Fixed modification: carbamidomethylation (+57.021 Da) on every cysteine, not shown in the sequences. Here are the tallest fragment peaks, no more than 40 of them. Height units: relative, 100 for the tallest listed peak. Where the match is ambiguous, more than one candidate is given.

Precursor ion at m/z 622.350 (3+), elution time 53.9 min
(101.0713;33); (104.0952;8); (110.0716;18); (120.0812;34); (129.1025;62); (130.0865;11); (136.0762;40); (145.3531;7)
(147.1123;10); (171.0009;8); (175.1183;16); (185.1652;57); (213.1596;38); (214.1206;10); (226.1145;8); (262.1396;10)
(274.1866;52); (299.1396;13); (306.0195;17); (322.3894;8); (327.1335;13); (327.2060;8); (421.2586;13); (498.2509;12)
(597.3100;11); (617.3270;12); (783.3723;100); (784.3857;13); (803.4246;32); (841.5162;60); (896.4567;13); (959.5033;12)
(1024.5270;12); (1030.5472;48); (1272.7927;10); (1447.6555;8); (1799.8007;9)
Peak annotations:
101.07  immonium Q
129.10  y1-H2O
130.09  y1-NH3
147.11  y1
262.14  y2
421.26  y7++
498.25  b3
597.31  b4
783.37  b6
841.52  y7
896.46  b7
1024.53  b8
Sequences that fit:
#1 [Delta:H(2)C(2)]-RWEVADLQPQLKIDK (confidence 60%)
#2 something unlisted (confidence 40%)

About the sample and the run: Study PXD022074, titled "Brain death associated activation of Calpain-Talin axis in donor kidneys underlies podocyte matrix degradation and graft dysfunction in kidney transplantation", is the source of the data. The sample was prepared from Homo sapiens. Sample details: run type: fraction series; material: kidney cortex biopsy, pooled; fraction: gel slice 14. The proteins had been digested by trypsin. Spectrometer: Q Exactive HF.